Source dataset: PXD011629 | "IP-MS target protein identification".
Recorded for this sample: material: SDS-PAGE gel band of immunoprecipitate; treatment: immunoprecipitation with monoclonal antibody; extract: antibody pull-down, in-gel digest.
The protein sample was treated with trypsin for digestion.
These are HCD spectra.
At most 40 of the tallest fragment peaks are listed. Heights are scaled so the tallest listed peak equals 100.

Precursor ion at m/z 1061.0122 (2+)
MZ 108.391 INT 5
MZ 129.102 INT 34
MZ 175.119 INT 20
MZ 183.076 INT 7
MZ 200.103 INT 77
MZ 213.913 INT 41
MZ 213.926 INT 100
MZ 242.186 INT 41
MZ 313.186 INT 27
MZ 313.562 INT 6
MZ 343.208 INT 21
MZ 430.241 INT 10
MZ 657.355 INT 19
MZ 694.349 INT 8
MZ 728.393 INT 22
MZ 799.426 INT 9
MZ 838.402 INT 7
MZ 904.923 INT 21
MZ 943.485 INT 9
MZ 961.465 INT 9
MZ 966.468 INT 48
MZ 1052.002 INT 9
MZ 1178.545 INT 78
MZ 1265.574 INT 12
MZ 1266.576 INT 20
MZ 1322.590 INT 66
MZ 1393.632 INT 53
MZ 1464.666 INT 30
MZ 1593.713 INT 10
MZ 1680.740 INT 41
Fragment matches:
175.119: y1
343.208: y3
430.241: y4
694.349: y6
838.402: y8
966.468: y9
1178.545: y11
1265.574: y12
1322.590: y13
1393.632: y14
1464.666: y15
1593.713: y16
1680.740: y17
904.923: y18++
961.465: y19++
200.103: b2
313.186: b3
657.355: b6
728.393: b7
799.426: b8
943.485: b10
183.076: b2-NH3
1052.002: precursor-H2O++
242.186: int(LK)
Potential peptides:
* AQLKSEAAGSPDQGSTYSPAR - 99%
Mods: none | Error: -1.7 ppm | Bonds covered: 15 of 20 | Taxon: Homo sapiens | Observed mass: 2120.010 Da